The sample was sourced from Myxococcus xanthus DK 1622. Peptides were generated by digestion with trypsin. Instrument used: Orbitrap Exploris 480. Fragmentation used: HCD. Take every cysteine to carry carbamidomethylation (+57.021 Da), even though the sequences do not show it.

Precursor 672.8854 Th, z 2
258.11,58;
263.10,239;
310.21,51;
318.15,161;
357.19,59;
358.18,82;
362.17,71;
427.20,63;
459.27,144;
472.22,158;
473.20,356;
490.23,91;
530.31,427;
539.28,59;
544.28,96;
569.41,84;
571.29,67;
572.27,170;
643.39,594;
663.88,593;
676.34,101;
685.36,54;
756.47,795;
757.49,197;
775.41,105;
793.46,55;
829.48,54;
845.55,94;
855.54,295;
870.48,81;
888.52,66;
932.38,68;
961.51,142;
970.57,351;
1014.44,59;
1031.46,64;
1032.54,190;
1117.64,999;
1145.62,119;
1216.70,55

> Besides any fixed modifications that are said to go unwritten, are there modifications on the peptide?
Modifications to report: none.

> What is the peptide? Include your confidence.
  QVFDVLLANAVR, 99%

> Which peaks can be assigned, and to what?
459.27 is y4+; 530.31 is y5+; 643.39 is y6+; 756.47 is y7+; 855.54 is y8+; 970.57 is y9+; 1117.64 is y10+; 1216.70 is y11+; 490.23 is b4+; 357.19 is b3-H2O+; 358.18 is b3-NH3+; 472.22 is b4-H2O+; 473.20 is b4-NH3+; 571.29 is b5-H2O+; 572.27 is b5-NH3+; 685.36 is b6-NH3+; 663.88 is precursor-H2O++; 263.10 is int. FD; 362.17 is int. VFD

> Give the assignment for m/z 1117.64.
The ion observed at m/z 1117.64 is y10+. It represents the last 10 residues (FDVLLANAVR), charge 1+.

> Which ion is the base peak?
The peak at m/z 1117.64 is y10+: the last 10 residues (FDVLLANAVR), charge 1+.